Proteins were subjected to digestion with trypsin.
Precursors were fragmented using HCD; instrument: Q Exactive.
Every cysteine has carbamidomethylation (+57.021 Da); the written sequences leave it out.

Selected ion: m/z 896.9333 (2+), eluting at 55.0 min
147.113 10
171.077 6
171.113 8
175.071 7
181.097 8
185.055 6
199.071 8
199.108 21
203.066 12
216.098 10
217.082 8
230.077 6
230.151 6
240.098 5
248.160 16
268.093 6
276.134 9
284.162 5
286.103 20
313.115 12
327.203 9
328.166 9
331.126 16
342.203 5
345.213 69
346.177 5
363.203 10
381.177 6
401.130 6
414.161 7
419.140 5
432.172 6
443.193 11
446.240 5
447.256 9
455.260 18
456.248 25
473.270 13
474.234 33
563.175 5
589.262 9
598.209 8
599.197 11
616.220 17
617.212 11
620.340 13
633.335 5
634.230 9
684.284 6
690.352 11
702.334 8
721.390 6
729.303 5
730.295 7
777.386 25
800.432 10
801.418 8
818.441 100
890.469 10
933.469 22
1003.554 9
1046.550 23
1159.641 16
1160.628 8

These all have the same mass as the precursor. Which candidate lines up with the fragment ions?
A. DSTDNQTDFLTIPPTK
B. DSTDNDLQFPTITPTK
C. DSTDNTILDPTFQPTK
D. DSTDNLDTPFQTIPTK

C, peptide DSTDNTILDPTFQPTK. Count the b and y ions that match: 5 for A, 5 for B, 13 for C and 5 for D.

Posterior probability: 99%
Peak labels:
m/z 147.113: y1+
m/z 248.160: y2+
m/z 345.213: y3+
m/z 473.270: y4+
m/z 620.340: y5+
m/z 721.390: y6+
m/z 818.441: y7+
m/z 933.469: y8+
m/z 1046.550: y9+
m/z 1159.641: y10+
m/z 203.066: b2+
m/z 419.140: b4+
m/z 634.230: b6+
m/z 230.151: y2-H2O+
m/z 327.203: y3-H2O+
m/z 455.260: y4-H2O+
m/z 456.248: y4-NH3+
m/z 800.432: y7-H2O+
m/z 801.418: y7-NH3+
m/z 185.055: b2-H2O+
m/z 286.103: b3-H2O+
m/z 401.130: b4-H2O+
m/z 616.220: b6-H2O+
m/z 729.303: b7-H2O+
m/z 730.295: b7-NH3+
m/z 175.071: a2+
m/z 171.113: PT-CO internal
m/z 181.097: PT-H2O internal
m/z 199.071: TD-H2O internal
m/z 199.108: PT internal
m/z 216.098: NT internal
m/z 217.082: TD internal
m/z 230.077: DN internal
m/z 276.134: FQ internal
m/z 313.115: TDN-H2O internal
m/z 328.166: PTF-H2O internal
m/z 331.126: TDN internal
m/z 342.203: ILD internal
m/z 346.177: PTF internal
m/z 432.172: TDNT internal
m/z 474.234: PTFQ internal